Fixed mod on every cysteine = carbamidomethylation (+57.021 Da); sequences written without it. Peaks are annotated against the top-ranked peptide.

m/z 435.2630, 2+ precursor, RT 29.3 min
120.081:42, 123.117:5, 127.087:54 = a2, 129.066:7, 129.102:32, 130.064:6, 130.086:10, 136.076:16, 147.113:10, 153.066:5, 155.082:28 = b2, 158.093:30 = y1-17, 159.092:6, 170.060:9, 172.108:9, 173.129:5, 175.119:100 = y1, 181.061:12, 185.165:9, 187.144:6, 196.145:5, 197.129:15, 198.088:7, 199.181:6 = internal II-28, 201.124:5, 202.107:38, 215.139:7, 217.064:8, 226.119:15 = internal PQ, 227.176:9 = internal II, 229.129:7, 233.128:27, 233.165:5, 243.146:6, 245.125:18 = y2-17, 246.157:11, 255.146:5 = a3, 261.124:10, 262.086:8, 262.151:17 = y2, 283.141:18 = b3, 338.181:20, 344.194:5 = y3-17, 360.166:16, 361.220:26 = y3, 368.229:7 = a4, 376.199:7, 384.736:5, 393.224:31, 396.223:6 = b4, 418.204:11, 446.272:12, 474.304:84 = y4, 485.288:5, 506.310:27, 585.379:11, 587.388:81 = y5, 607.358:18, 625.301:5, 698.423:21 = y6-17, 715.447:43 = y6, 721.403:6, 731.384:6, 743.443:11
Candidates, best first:
  GPQIIVSR	95%
Mods: none
Formula: C38H68N12O11
Calculated monoisotopic mass: 868.5131 Da
Error: -1.8 ppm
Intensity explained: 51%
Backbone bonds with an ion: 6 of 7

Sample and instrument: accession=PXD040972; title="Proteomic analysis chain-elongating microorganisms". Conditions of this sample: organism: Clostridium kluyveri-dominated enrichment culture; material: cell pellet; medium: mineral medium. The peptides result from digestion with trypsin. How were the spectra acquired? On Q Exactive, using HCD.